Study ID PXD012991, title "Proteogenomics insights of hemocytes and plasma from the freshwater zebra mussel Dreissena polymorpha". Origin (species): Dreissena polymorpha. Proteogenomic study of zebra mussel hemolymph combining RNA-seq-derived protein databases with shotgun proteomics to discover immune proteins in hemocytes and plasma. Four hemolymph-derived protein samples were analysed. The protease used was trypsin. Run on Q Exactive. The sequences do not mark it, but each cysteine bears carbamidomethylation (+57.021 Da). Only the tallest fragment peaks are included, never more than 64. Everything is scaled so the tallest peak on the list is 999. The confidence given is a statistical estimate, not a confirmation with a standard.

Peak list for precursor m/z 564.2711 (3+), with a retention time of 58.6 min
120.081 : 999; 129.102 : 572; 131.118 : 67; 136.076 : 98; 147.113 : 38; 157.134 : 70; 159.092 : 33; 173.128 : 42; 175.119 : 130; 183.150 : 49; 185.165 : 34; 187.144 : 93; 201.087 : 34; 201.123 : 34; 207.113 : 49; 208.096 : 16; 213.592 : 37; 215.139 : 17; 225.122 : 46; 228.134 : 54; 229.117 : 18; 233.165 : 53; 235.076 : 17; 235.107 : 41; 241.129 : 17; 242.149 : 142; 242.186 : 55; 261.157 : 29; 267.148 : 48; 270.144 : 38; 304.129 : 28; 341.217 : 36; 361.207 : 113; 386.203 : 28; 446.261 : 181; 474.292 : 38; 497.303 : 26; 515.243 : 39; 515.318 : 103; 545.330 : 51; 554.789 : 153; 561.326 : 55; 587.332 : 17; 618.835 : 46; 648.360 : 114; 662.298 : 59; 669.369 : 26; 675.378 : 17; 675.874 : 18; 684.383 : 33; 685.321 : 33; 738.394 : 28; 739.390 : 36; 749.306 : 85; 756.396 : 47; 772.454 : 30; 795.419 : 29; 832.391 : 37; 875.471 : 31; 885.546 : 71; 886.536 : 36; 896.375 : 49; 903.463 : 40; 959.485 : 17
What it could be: {"SM(ox)KGEAEFFSSIKVD": "99%"}
PTMs: oxidation on M2; Molecular formula: C74H115N17O26S; Theoretical neutral mass: 1689.7920 Da; Bonds covered: 7 of 14; From protein: Uncharacterized protein (DPMN_158039, A0A9D4IPF3); Stretches of unproven order: S1-M2, K3-E7, K13-D15
Interpreted peaks: immonium F (120.081) | y6 (648.360) | y3 (361.207) | b7 (749.306) | y5 (561.326) | b8 (896.375) | y4 (474.292) | y7 (795.419) | internal KGEA (386.203) | b2 (235.076)